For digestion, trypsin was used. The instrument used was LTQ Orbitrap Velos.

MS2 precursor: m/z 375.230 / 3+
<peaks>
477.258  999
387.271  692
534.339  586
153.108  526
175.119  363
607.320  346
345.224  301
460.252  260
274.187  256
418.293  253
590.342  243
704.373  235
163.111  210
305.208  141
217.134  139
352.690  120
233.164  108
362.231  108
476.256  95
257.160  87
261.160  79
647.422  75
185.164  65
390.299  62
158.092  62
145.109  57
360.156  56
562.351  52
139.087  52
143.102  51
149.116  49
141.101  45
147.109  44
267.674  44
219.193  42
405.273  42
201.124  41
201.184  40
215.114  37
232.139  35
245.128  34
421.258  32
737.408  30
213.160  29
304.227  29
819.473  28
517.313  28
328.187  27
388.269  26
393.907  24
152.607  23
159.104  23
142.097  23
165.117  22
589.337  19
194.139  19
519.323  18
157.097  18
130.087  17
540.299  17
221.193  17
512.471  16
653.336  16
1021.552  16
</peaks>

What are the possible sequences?
[iTRAQ8plex]-GDLFLVR
Confidence: 99%

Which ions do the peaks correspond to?
m/z 175.119: y1
m/z 274.187: y2
m/z 387.271: y3
m/z 194.139: y3 2+
m/z 534.339: y4
m/z 267.674: y4 2+
m/z 647.422: y5
m/z 362.231: b1
m/z 477.258: b2
m/z 590.342: b3
m/z 737.408: b4
m/z 158.092: y1-NH3
m/z 257.160: y2-NH3
m/z 517.313: y4-NH3
m/z 562.351: a3
m/z 185.164: internal LV-CO
m/z 213.160: internal LV
m/z 233.164: internal LF-CO
m/z 261.160: internal LF

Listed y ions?
y1, y2, y3, y4 and y5.

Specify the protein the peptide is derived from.
Cell division cycle protein 48 (hCdc48, B5Y3R0), residues 147 to 153.

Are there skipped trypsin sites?
None were missed.

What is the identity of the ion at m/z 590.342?
The ion b3 gives the peak at m/z 590.342; it corresponds to the first 3 residues (GDL), charge 1+.